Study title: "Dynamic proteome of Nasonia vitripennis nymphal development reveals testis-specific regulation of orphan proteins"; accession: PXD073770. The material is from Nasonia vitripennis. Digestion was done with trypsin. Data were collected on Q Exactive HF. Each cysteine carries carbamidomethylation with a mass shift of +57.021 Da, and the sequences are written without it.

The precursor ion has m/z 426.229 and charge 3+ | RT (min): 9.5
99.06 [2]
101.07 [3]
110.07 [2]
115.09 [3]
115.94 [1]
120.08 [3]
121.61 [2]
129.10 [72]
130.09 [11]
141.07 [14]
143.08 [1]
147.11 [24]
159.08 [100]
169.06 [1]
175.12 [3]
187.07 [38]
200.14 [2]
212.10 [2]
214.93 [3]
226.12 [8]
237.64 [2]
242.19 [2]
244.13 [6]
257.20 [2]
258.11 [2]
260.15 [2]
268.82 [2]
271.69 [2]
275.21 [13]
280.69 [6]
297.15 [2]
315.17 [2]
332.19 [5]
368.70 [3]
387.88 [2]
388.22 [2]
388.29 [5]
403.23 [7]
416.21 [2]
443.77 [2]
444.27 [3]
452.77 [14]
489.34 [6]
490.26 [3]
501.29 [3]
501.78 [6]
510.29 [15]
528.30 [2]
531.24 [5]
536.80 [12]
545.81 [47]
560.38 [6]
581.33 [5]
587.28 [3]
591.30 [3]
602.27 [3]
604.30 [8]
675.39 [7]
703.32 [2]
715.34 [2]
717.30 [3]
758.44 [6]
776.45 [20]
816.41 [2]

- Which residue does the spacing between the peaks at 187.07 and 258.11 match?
  Gap of 71.04 observed, consistent with residue mass 71.04 for alanine (A).

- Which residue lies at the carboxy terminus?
  K, that is, lysine.

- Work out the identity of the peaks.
  internal AA-CO: 115.09
y1-H2O: 129.10
y1-NH3: 130.09
internal AA: 143.08
y1: 147.11
a2: 159.08
b2-H2O: 169.06
b2: 187.07
internal IK: 242.19
internal DK: 244.13
y2-H2O: 257.20
b3: 258.11
y5-H2O++: 271.69
y2: 275.21
y5++: 280.69
internal ADK: 315.17
y11+++: 387.88
y11+++ isotope: 388.22
y3: 388.29
internal ADKT: 416.21
y8-H2O++: 443.77
y8-NH3++: 444.27
y8++: 452.77
y4: 489.34
y9-H2O++: 501.29
y9-NH3++: 501.78
y9++: 510.29
y10-H2O++: 536.80
y10++: 545.81
y5: 560.38
y11++: 581.33
y6: 675.39
b7: 717.30
y7-H2O: 758.44
y7: 776.45

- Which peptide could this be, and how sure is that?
  DAADKTDATIKK (0.99)